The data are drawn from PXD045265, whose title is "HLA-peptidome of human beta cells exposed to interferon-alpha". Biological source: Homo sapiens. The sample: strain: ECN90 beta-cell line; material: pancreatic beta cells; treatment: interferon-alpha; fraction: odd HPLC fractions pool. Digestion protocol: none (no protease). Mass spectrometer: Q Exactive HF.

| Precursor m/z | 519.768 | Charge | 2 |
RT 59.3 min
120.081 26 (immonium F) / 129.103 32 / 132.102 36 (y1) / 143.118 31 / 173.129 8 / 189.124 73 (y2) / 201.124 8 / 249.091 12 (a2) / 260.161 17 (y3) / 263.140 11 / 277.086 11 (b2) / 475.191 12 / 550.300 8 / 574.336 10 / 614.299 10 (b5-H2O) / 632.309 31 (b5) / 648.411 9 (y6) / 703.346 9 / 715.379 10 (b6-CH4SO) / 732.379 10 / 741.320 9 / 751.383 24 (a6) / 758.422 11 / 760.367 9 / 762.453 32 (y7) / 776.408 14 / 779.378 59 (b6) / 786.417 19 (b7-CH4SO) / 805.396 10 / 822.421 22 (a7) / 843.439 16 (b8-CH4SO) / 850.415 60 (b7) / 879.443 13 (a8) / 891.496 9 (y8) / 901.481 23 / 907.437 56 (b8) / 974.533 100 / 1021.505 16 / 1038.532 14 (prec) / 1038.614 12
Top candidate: M[+15.9949]ENKLFAGI - 99%
Chemical formula: C46H75N11O14S
Calculated mass: 1037.5216 Da
Bond coverage: 7 of 8
Organism: Homo sapiens
Stretches of unproven order: K4-L5